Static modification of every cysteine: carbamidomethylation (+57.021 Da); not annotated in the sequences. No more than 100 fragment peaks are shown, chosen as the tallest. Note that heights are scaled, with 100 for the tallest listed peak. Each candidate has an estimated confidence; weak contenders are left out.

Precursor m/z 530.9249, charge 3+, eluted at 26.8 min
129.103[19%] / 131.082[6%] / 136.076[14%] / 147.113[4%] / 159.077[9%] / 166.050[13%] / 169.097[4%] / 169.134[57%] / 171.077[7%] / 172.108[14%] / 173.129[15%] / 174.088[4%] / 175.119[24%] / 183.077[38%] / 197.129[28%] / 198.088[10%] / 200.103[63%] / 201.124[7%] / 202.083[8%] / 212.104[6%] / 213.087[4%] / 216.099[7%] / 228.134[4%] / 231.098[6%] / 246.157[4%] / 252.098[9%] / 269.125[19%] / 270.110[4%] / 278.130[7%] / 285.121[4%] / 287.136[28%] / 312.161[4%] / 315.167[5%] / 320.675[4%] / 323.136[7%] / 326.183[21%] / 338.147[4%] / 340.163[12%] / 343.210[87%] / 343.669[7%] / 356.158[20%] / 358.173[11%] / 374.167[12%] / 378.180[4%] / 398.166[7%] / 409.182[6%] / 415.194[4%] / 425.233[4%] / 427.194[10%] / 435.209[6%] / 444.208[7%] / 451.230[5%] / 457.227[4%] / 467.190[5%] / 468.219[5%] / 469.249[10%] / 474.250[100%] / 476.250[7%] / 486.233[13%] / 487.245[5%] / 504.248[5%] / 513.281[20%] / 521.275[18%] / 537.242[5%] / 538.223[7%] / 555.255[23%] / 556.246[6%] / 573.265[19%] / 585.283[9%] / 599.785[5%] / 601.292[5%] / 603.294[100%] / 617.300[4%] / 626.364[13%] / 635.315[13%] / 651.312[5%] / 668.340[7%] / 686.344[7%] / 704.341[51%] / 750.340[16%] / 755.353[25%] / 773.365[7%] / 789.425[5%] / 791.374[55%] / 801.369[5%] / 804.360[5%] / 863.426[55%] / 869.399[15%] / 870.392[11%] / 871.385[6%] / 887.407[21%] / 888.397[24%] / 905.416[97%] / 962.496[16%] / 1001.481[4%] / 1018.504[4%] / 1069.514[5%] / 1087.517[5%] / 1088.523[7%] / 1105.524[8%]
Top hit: AQSAQSINSTEMPAR - confident
PTMs: none; Theoretical neutral mass: 1589.7468 Da; Mass error: +3.8 ppm; Bond coverage: 13 of 14; Source protein: LON peptidase N-terminal domain and RING finger protein 1 (LONRF1, Q17RB8); Taxon: Homo sapiens
Annotated peaks: {"y1": 175.12, "y2": 246.16, "y3": 343.21, "y3²⁺": 172.11, "y4": 474.25, "y5": 603.29, "y6": 704.34, "y7": 791.37, "y8": 905.42, "y9": 1018.50, "y10": 1105.52, "y11²⁺": 617.30, "b2": 200.10, "b3": 287.14, "b4": 358.17, "b5": 486.23, "b6": 573.27, "b7": 686.34, "y3-NH3": 326.18, "y4-NH3": 457.23, "y5-H2O": 585.28, "y6-H2O²⁺": 343.67, "y7-H2O": 773.37, "y8-NH3": 888.40, "y8-H2O²⁺": 444.21, "y9-NH3": 1001.48, "y10-H2O": 1087.52, "b2-NH3": 183.08, "b3-H2O": 269.13, "b3-NH3": 270.11, "b4-H2O": 340.16, "b5-H2O": 468.22, "b6-H2O": 555.26, "b7-H2O": 668.34, "b9-NH3": 870.39, "internal SA-CO": 131.08, "internal SA": 159.08, "internal PA": 169.10, "internal SI-CO": 173.13, "internal NS-CO": 174.09, "internal QS-H2O": 198.09, "internal SI": 201.12, "internal NS": 202.08, "internal TE-H2O": 213.09, "internal QS": 216.10, "internal IN": 228.13, "internal TE": 231.10, "internal SIN": 315.17, "internal SAQS": 374.17, "internal QSAQ": 415.19, "y10-H2O M+1": 1088.52}

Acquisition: The sample material stems from Homo sapiens. Proteins were proteolysed with trypsin. Fragment ions were generated by HCD.